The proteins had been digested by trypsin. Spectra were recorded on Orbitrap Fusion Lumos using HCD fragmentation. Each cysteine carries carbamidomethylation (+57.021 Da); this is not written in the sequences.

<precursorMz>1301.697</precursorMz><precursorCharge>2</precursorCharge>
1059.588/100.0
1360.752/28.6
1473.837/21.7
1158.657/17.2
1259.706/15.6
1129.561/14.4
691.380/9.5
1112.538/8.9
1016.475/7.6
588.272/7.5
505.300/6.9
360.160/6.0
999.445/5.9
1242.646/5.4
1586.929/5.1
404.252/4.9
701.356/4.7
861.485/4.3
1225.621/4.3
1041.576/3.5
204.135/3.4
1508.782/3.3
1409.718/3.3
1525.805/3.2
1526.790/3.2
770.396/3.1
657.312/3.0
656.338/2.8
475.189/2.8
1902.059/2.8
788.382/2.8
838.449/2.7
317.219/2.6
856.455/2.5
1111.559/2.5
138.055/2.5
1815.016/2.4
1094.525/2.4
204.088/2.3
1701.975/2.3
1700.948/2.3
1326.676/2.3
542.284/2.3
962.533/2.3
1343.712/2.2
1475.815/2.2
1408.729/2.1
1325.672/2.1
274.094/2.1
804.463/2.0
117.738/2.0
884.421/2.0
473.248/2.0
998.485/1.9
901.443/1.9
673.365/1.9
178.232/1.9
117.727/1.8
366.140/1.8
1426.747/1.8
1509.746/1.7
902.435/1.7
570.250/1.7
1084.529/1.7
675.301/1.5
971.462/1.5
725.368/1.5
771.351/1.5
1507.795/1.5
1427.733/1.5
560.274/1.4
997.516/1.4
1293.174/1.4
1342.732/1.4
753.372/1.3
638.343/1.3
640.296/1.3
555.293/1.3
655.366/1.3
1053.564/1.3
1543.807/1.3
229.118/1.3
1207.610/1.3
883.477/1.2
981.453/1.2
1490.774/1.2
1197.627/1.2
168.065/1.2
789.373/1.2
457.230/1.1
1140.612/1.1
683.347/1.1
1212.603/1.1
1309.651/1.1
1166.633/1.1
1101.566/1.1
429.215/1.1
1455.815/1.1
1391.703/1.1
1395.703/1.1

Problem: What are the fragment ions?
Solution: {"204.135": "y2 +GK", "317.219": "y3 +L", "404.252": "y4 +S", "505.300": "y5 +T", "691.380": "y6 +W", "804.463": "y7 +L", "861.485": "y8 +G", "962.533": "y9 +T", "1059.588": "y10 +P", "1158.657": "y11 +V", "1259.706": "y12 +T", "1360.752": "y13 +T", "1473.837": "y14 +L", "1586.929": "y15 +L", "1815.016": "y17 +NN", "229.118": "b2 +LD", "360.160": "b3 +M", "473.248": "b4 +L", "588.272": "b5 +D", "701.356": "b6 +L", "788.382": "b7 +S", "902.435": "b8 +N", "1016.475": "b9 +N", "1129.561": "b10 +L", "1242.646": "b11 +L", "1543.807": "b14 +TTV", "673.365": "y6-H2O", "1041.576": "y10-H2O", "1342.732": "y13-H2O", "1455.815": "y14-H2O", "683.347": "b6-H2O", "884.421": "b8-H2O", "999.445": "b9-NH3", "1111.559": "b10-H2O", "1112.538": "b10-NH3", "1225.621": "b11-NH3", "1325.672": "b12-H2O", "1326.676": "b12-NH3", "1525.805": "b14-H2O", "1526.790": "b14-NH3", "560.274": "a5", "1101.566": "a10", "1293.174": "precursor-NH3²⁺", "475.189": "internal DMLD", "555.293": "internal PTGLW", "656.338": "internal PTGLWT"}

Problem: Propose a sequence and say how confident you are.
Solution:
1. LDMLDLSNNLLTTVPTGLWTSLGK (confidence 99%)